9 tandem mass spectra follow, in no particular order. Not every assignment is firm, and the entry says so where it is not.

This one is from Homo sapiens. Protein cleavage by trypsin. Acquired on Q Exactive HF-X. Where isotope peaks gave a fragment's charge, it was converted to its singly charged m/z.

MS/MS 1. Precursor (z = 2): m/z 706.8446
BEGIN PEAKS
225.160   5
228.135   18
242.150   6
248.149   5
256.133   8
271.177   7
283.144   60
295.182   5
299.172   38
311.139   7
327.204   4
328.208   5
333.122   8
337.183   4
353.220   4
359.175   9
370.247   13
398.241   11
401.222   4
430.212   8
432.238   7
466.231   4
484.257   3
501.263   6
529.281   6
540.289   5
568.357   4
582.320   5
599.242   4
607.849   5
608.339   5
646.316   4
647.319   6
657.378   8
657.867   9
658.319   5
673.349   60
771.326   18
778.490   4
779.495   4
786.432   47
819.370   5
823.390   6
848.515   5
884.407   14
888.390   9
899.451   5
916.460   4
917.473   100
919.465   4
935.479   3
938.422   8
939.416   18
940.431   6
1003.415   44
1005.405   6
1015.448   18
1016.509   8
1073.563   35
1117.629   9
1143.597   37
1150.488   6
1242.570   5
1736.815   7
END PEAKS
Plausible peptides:
1. AVAGVMITAS[Phospho]HNR[Label:13C(6)] (prob. 0.95)
2. AVAGVMIT[Phospho]ASHNR[Label:13C(6)] (prob. 0.05)
Same sequence; the site is what is uncertain.
Monoisotopic mass: 1411.6739 Da
Mass error: +0.6 ppm
Bonds covered: 9 of 12
Protein: Glucose 1,6-bisphosphate synthase (PGM2L1, Q6PCE3)
Identified fragments, assuming the first:
917.473	y8-H3PO4
673.349	y6-H3PO4
786.432	y7-H3PO4
299.172	b4
1073.563	y10-H3PO4
771.326	y6
228.135	int. VAG
1015.448	y8
884.407	y7
370.247	a5
398.241	b5
359.175	int. AGVM
271.177	a4
432.238	y3
242.150	b3
501.263	y4-H3PO4
529.281	b6
295.182	y2
1242.570	y11
599.242	y4
327.204	int. VAGV
401.222	int. GVMI

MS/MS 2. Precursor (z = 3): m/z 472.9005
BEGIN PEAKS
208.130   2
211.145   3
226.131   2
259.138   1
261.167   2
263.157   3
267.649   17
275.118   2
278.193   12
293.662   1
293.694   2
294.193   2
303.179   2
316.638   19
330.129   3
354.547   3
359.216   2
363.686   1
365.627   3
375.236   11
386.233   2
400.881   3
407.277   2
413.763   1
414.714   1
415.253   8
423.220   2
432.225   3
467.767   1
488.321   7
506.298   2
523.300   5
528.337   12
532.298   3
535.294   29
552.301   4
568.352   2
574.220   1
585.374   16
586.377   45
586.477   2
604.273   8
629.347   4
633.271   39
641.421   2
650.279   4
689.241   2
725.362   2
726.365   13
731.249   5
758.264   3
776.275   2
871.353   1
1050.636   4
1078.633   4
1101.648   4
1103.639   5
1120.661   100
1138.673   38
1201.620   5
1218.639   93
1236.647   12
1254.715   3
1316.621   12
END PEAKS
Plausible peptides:
1. R[Label:13C(6)]S[Phospho]PM[Oxidation]DSLLHPR[Label:13C(6)] (prob. 0.85)
2. none of these (prob. 0.15)
Monoisotopic mass: 1415.6783 Da
Mass error: +0.9 ppm
Bonds covered: 7 of 10
Protein: DENN domain-containing protein 4B (DENND4B, O75064)
Identified fragments:
528.337	y4
278.193	y2
415.253	y3
758.264	b6-H2O
330.129	b2
641.421	y5
208.130	y3^2
261.167	y2-NH3
776.275	b6
689.241	b5
871.353	b7-H2O
574.220	b4

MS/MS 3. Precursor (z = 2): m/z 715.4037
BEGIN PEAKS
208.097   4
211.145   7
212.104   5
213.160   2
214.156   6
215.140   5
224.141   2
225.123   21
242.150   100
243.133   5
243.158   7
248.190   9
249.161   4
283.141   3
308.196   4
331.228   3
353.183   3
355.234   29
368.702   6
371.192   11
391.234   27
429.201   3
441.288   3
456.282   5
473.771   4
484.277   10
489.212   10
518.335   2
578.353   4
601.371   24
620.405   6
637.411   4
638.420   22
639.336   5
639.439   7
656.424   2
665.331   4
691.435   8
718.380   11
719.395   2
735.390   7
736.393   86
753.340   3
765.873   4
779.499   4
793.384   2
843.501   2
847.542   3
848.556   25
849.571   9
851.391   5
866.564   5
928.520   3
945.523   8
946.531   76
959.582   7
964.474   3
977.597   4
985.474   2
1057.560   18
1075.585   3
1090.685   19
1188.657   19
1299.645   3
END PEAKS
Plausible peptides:
1. IQLEPLPPLT[Phospho]PK[Label:2H(4)] (prob. 0.99)
Monoisotopic mass: 1428.7931 Da
Mass error: -0.2 ppm
Bonds covered: 7 of 11
Protein: Terminal uridylyltransferase 7 (TUT7, Q5VYS8)
Identified fragments:
242.150	b2
736.393	y6
946.531	y8
355.234	b3
848.556	y8-H3PO4
638.420	y6-H3PO4
225.123	b2-NH3
1090.685	y10-H3PO4
1188.657	y10
1057.560	y9-H2O
718.380	y6-H2O
371.192	int. QLE
489.212	int. PPLT[Phospho]
484.277	b4
248.190	y2
849.571	y8-H3PO4 M+1
243.158	b2 M+1
211.145	int. PL
368.702	y6^2
214.156	a2
215.140	int. LE-CO
243.133	int. LE
639.336	y5
456.282	a4
308.196	int. PLP
977.597	y9-H3PO4
473.771	y8^2
331.228	y3-H3PO4
1075.585	y9
353.183	int. QLE-H2O
429.201	y3
928.520	y8-H2O
719.395	y6-H2O M+1
518.335	int. PLPPL
224.141	b2-H2O

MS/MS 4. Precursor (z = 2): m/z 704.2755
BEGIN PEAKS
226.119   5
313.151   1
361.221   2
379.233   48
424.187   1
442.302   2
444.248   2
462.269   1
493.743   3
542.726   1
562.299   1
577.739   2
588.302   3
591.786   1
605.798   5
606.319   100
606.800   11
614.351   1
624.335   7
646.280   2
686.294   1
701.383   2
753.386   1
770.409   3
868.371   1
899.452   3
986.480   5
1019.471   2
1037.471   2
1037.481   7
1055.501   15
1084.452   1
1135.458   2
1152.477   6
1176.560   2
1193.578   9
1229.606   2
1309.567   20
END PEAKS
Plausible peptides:
1. GVS[Phospho]SES[Phospho]SGDR[Label:13C(6)]EK[Label:2H(4)] (prob. 0.80)
2. GVS[Phospho]SESS[Phospho]GDR[Label:13C(6)]EK[Label:2H(4)] (prob. 0.10)
Same sequence; the site is what is uncertain.
Protein: Splicing factor 3B subunit 2 (SF3B2, Q13435)
Identified fragments, assuming the first:
986.480	y9-H3PO4
226.119	b3-H3PO4
770.409	y7-H3PO4
493.743	y9-H3PO4^2
899.452	y8-H3PO4
701.383	y6
442.302	y3
313.151	b4-H3PO4
614.351	y5
542.726	y9^2
868.371	y7
1084.452	y9

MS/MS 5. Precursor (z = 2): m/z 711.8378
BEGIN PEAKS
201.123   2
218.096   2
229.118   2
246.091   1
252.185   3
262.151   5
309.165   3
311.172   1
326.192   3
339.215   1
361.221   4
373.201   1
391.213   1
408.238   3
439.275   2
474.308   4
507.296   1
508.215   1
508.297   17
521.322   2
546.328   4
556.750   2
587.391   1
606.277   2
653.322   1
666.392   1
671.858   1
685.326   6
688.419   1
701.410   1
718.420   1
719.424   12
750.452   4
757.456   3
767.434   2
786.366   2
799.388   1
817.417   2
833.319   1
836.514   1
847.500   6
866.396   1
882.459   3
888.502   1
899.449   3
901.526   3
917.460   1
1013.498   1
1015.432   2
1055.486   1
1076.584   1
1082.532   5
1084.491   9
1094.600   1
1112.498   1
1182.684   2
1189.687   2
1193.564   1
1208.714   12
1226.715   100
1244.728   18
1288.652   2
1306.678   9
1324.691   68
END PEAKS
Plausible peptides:
1. YR[Label:13C(6)]LS[Phospho]PTLS[Phospho]STK[Label:2H(4)] (prob. 0.70)
2. YR[Label:13C(6)]LS[Phospho]PT[Phospho]LSSTK[Label:2H(4)] (prob. 0.20)
Same sequence; the site is what is uncertain.
Protein: Microcephalin (MCPH1, Q8NEM0)
Identified fragments, assuming the first:
508.297	b4-H3PO4
719.424	y7-H3PO4
685.326	b5-H2O
899.449	b7-H2O
309.165	b2-NH3
252.185	y2
326.192	b2
408.238	y4-H3PO4
521.322	y5-H3PO4
786.366	b6-H2O
439.275	b3
606.277	b4
817.417	y7
339.215	y3
917.460	b7
799.388	y7-H2O

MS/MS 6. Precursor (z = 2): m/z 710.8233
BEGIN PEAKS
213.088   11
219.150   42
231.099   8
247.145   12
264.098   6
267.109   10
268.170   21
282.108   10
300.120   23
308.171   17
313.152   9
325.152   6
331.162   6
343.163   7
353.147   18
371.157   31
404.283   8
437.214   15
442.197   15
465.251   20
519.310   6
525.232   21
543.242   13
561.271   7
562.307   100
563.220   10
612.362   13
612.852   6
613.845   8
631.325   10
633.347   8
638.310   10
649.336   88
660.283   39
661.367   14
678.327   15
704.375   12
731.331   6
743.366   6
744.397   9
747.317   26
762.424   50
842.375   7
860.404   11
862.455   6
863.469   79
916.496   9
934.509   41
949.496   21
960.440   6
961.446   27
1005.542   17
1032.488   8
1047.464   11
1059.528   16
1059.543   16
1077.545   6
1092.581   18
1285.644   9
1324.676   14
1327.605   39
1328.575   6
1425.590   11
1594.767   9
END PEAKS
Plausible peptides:
1. ETSAATLSPGAS[Phospho]SR[Label:13C(6)] (prob. 0.85)
2. ETSAATLSPGASS[Phospho]R[Label:13C(6)] (prob. 0.15)
Same sequence; the site is what is uncertain.
Monoisotopic mass: 1419.6338 Da
Mass error: -1.3 ppm
Bonds covered: 8 of 13
Protein: Testis-expressed protein 264 (TEX264, Q9Y6I9)
Identified fragments, assuming the first:
562.307	y6-H3PO4
649.336	y7-H3PO4
863.469	y9-H3PO4
762.424	y8-H3PO4
934.509	y10-H3PO4
660.283	y6
371.157	b4-H2O
961.446	y9
747.317	y7
300.120	b3-H2O
268.170	y2
465.251	y5-H3PO4
1092.581	y12-H3PO4
1005.542	y11-H3PO4
442.197	b5-H2O
543.242	b6-H2O
860.404	y8
213.088	b2-H2O
563.220	y5
313.152	int. SPGA
231.099	b2
1032.488	y10
842.375	y8-H2O
743.366	b8-H2O
331.162	int. TSAA

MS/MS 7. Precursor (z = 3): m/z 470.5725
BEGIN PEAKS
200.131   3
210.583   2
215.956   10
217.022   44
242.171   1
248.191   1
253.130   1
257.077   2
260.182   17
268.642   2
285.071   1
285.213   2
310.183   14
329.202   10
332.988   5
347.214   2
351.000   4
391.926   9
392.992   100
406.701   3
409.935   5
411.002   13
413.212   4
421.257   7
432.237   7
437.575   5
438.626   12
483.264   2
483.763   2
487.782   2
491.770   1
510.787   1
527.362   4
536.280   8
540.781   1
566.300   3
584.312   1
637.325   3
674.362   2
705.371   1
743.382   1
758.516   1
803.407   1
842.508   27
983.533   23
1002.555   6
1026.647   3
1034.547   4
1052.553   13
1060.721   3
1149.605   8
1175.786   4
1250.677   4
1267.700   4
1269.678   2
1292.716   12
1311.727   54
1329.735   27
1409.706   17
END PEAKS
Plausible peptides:
1. R[Label:13C(6)]PS[Phospho]PSR[Label:13C(6)]TPEER[Label:13C(6)] (prob. 0.50)
2. R[Label:13C(6)]PSPS[Phospho]R[Label:13C(6)]TPEER[Label:13C(6)] (prob. 0.40)
3. R[Label:13C(6)]PSPSR[Label:13C(6)]T[Phospho]PEER[Label:13C(6)] (prob. 0.05)
Same sequence; the site is what is uncertain.
Protein: Nuclear factor related to kappa-B-binding protein (NFRKB, Q6P4R8)
Identified fragments, assuming the first:
983.533	y8
1409.706	parent
260.182	b2
310.183	y2
1052.553	y9-H3PO4
329.202	b3-H3PO4
1149.605	y10-H3PO4
536.280	y4
1002.555	b9-H3PO4
566.300	b10-H3PO4^2
637.325	y5
674.362	int. PSR[Label:13C(6)]TPE
268.642	y4^2
483.763	y8-H2O^2 M+1
483.264	y8-H2O^2
347.214	int. PSR[Label:13C(6)]
242.171	b2-H2O

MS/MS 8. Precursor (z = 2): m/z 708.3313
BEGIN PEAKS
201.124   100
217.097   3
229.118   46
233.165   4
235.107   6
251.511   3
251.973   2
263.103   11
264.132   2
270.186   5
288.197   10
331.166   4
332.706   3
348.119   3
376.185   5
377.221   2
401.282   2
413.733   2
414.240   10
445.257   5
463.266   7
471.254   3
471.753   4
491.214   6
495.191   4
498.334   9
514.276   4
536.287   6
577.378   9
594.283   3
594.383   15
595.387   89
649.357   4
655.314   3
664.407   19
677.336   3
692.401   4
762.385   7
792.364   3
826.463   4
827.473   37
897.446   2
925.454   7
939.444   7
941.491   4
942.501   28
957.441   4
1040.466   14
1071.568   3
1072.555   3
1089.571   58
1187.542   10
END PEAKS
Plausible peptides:
1. DLFDYS[Phospho]PPLHK[Label:2H(4)] (prob. 0.99)
Monoisotopic mass: 1414.6472 Da
Mass error: +0.6 ppm
Bonds covered: 8 of 10
Protein: Bcl-2-associated transcription factor 1 (BCLAF1, Q9NYF8)
Identified fragments:
201.124	a2
595.387	y5
1089.571	y9-H3PO4
229.118	b2
827.473	y7-H3PO4
942.501	y8-H3PO4
664.407	y6-H3PO4
1040.466	y8
263.103	int. FD
414.240	y7-H3PO4^2
288.197	y2
1187.542	y9
498.334	y4
925.454	y7
762.385	y6
235.107	int. FD-CO
491.214	b4
376.185	b3
445.257	int. PPLH
270.186	y2-H2O
471.753	y8-H3PO4^2
332.706	y6-H3PO4^2
401.282	y3

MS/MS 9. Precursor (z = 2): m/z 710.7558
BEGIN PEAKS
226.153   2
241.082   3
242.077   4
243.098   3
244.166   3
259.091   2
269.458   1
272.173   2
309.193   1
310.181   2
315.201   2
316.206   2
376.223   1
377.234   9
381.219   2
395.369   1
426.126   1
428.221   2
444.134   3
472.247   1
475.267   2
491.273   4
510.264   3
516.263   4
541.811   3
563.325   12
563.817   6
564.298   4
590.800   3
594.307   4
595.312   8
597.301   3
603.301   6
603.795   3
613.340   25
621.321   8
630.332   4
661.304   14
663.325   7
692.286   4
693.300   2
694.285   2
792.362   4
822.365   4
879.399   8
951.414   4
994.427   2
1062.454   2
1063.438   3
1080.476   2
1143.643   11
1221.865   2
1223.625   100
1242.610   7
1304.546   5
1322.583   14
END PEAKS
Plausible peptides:
1. GSDS[Phospho]DSEGDNPEK[Label:2H(4)] (prob. 0.60)
2. GS[Phospho]DSDSEGDNPEK[Label:2H(4)] (prob. 0.30)
Same sequence; the site is what is uncertain.
Protein: Vacuolar protein sorting-associated protein 4A (VPS4A, Q9UN37)
Identified fragments, assuming the first:
377.234	y3
879.399	y8
663.325	y6
491.273	y4
792.362	y7
242.077	b3-H2O
1063.438	y10-H3PO4
444.134	b5-H3PO4
994.427	y9